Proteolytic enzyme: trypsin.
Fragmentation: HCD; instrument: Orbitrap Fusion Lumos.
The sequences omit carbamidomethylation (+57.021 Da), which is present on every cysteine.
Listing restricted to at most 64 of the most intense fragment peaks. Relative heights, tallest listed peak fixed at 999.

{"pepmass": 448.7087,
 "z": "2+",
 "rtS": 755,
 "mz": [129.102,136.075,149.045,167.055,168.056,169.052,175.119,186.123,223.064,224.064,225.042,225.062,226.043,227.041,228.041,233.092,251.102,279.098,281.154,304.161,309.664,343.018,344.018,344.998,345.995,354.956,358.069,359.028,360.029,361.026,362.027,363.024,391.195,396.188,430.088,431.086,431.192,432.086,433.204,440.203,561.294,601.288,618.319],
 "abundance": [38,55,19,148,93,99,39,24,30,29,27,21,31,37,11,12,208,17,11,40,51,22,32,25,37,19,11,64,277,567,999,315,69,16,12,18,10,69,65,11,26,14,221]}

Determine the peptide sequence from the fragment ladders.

Precursor m/z = 448.7087, charge = 2+, neutral mass = 895.403 Da.

y series, read from the C-terminus, starting from water plus a proton (19.018):
y1 175.119: +156.101 = R
y2 304.161: +129.042 = E
y3 433.204: +129.043 = E
y4 561.294: +128.090 = K
y5 618.319: +57.025 = G
Last y ion to MH+: 278.09 = a gap that fits D + Y, or F + M, or M + M(+15.99) (order open)

Partial sequence: <gap 278.09>GKEER.

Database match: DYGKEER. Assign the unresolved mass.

The gap of 278.09 is DY, calculated 278.090.
Peptide mass: 895.404 Da (calculated).

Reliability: firm
Fragment annotation: 136.075 [Imm-Y] | 175.119 [y1] | 251.102 [a2] | 279.098 [b2] | 281.154 [y4(2+)] | 304.161 [y2] | 309.664 [y5(2+)] | 391.195 [y6(2+)] | 433.204 [y3] | 561.294 [y4] | 601.288 [y5-NH3] | 618.319 [y5]